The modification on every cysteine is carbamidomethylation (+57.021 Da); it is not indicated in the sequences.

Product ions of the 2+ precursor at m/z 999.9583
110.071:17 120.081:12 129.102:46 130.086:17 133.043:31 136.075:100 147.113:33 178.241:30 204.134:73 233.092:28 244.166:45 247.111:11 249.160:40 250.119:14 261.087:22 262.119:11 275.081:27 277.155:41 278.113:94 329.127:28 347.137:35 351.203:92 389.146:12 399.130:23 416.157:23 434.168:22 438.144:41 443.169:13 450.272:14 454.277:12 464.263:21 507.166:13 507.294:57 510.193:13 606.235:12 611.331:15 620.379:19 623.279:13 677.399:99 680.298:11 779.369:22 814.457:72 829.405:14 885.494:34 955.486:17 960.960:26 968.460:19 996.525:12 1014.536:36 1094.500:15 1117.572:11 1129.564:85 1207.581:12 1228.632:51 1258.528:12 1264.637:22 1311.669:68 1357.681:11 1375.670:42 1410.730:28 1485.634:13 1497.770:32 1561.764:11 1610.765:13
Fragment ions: imm. Y 136.075, y(7) 677.399, b(2) 278.113, y(3) 351.203, y(11) 1129.564, y(2) 204.134, y(8) 814.457, y(13)-CH4SO 1311.669, y(5) 507.294, y(12) 1228.632, y(1)-H2O 129.102, y(13) 1375.670, b(3) 438.144, y(10) 1014.536, CSV internal 347.137, y(9) 885.494, y(1) 147.113, y(15)-CH4SO 1497.770, imm. C(cam) 133.043, y(14)-CH4SO 1410.730, CSV-H2O internal 329.127, NC internal 275.081, b(2)-NH3 261.087, y(6) 620.379, y(1)-NH3 130.086, imm. H 110.071, a(2) 250.119, y(4) 450.272, b(14)-CH4SO 1485.634, b(4)-H2O 507.166, b(5)-H2O 606.235, imm. F 120.081, y(10)-H2O 996.525, y(15) 1561.764, VM[Oxidation] internal 247.111
Possible peptides:
- YNCSVM[Oxidation]VDEAHGLGVFGK | 0.99
Mods: oxidation on M6
Elemental formula: C86H131N23O28S2
Calculated mass: 1997.8975 Da
Share of listed intensity explained: 71%
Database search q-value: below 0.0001
Observed mass: 1997.902 Da
Order not fixed by the main ion series: Y1-N2, S4-V5

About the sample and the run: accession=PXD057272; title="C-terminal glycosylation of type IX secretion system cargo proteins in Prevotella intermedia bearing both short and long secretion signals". This sample is of Prevotella intermedia ATCC 25611 = DSM 20706 origin. The sample: strain: ATCC 25611; medium: brain-heart infusion and tryptic soy broth with hemin, vitamin K and cysteine; time: 24 h growth. The peptides come from proteins digested with trypsin. Measured on Orbitrap Fusion Lumos.